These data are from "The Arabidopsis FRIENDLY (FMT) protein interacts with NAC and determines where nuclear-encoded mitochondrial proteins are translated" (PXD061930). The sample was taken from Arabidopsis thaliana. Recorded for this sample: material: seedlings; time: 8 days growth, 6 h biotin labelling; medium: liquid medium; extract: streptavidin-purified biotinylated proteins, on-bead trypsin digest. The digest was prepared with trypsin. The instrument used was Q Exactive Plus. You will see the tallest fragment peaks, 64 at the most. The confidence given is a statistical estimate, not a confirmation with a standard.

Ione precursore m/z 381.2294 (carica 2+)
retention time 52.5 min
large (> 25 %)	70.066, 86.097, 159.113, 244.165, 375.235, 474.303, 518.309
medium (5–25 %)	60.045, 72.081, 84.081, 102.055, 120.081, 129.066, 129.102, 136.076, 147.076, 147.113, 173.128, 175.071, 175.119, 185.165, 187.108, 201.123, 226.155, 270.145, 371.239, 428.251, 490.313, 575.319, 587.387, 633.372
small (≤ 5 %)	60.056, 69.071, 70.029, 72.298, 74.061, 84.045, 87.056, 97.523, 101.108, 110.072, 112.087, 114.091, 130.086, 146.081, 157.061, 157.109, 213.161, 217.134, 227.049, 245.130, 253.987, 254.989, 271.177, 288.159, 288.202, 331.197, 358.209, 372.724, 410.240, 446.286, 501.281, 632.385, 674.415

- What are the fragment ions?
  y1 (175.12), y2 (288.20), y3 (375.24), y4 (474.30), y5 (587.39), y6 (674.42), b2 (175.07), y1-H2O (157.11), y2-NH3 (271.18), y3-NH3 (358.21), b2-H2O (157.06), b3-H2O (270.15), a1 (60.05), a2 (147.08), internal VS-CO (159.11), internal SI-CO (173.13), internal IV-CO (185.17), internal VS (187.11), internal SI (201.12), internal IV (213.16), immonium V (72.08), immonium L/I (86.10), immonium R-NH3 (112.09)

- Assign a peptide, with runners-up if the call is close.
    SSIVSIR (99%)

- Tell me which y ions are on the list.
  y1, y2, y3, y4, y5 and y6.